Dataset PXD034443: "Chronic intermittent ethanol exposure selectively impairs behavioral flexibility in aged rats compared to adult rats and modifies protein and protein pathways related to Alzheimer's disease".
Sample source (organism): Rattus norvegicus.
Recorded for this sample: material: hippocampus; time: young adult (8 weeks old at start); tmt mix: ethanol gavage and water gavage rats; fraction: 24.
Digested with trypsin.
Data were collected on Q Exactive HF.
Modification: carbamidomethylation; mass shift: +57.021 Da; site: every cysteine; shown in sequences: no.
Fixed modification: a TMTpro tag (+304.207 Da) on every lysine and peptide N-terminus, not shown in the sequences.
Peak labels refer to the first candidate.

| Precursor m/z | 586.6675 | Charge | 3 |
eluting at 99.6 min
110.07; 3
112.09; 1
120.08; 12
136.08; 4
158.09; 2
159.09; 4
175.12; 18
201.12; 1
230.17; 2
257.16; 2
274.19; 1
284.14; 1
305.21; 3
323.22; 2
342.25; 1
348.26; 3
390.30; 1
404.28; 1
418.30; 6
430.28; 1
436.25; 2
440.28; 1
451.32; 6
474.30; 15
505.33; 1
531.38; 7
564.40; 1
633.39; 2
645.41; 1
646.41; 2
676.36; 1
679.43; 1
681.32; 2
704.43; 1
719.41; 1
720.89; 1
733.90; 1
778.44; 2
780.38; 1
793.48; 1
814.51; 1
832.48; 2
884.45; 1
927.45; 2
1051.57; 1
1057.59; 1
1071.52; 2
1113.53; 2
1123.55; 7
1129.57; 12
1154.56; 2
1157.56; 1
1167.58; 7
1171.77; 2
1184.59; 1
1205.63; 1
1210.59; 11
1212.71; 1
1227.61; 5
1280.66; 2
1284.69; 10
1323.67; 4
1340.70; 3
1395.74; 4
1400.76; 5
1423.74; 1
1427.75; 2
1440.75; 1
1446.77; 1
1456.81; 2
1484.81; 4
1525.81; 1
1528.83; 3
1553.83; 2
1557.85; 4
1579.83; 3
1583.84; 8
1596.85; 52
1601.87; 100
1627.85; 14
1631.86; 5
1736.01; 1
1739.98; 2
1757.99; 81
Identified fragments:
175.12	y1 +R
274.19	y2 +V
474.30	y4 +VT
1227.61	y10
1340.70	y11 +I
418.30	b1 +I
531.38	b2 +I
814.51	b4 +PW
1284.69	b8
1484.81	b10 +VT
158.09	y1-NH3
257.16	y2-NH3
681.32	y6-NH3
780.38	y7-NH3
927.45	y8-NH3
1113.53	y9-NH3
1210.59	y10-NH3
1323.67	y11-NH3
390.30	a1
1456.81	a10
1757.99	parent
112.09	imm R-NH3
120.08	imm F
159.09	imm W
305.21	tag ion
Peptide: IIPWFVSDVTVR, carrying a sodium ion in place of a proton (+21.982 Da) at an undetermined site (probable, 90%)
Species: Rattus norvegicus